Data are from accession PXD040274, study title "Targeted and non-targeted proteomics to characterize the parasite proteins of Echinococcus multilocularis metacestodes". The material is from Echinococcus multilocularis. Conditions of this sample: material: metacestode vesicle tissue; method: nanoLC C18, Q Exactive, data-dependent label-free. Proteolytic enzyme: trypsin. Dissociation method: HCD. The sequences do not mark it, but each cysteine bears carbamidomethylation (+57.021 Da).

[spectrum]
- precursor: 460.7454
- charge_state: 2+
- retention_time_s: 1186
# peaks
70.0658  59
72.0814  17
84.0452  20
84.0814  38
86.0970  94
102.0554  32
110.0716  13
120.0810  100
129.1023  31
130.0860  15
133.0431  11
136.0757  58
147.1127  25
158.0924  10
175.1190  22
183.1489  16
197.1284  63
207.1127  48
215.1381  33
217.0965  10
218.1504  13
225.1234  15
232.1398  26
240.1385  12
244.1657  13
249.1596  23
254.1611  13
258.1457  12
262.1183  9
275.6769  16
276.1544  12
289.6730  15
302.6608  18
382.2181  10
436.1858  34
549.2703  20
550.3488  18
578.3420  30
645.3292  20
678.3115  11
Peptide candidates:
  FNAAEAVAK (70%)
Matched peaks: 72.0814 = imm. V | 84.0452 = imm. E-18 | 84.0814 = imm. K-17 | 102.0554 = imm. E | 120.0810 = imm. F | 129.1023 = y1-18 | 130.0860 = y1-17 | 147.1127 = y1 | 218.1504 = y2 | 262.1183 = b2